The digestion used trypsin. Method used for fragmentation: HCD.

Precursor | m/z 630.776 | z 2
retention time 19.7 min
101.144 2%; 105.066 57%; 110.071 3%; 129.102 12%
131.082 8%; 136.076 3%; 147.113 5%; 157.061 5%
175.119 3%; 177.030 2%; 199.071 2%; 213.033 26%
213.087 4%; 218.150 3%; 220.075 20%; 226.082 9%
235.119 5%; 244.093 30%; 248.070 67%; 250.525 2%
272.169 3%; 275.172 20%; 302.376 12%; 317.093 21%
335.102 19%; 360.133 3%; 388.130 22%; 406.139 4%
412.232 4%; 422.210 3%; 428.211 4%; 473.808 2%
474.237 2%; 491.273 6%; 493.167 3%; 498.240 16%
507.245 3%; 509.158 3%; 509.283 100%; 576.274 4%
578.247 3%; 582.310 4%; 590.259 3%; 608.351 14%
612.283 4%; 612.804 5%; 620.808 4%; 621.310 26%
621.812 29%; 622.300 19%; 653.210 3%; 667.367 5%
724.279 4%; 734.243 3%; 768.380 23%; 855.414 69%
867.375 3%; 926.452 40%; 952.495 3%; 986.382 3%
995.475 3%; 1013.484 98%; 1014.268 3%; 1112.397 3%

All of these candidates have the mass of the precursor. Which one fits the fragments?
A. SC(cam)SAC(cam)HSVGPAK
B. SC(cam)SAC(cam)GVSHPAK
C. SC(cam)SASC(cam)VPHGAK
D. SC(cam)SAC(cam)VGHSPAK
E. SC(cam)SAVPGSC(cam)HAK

C - SC(cam)SASC(cam)VPHGAK. b and y ions that find a matching peak: 10 for A, 10 for B, 17 for C, 10 for D and 10 for E.

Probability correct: 99%
Peak assignments: 110.071 is immonium H, 129.102 is y1-18, 147.113 is y1, 218.150 is y2, 220.075 is a2, 235.119 is int PH, 248.070 is b2, 275.172 is y3, 317.093 is b3-18, 335.102 is b3, 388.130 is b4-18, 406.139 is b4, 412.232 is y4, 428.211 is y8(2+), 493.167 is b5, 498.240 is y10-18(2+), 507.245 is y10(2+), 509.283 is y5, 608.351 is y6, 768.380 is y7, 855.414 is y8, 926.452 is y9, 986.382 is b9, 995.475 is y10-18, 1013.484 is y10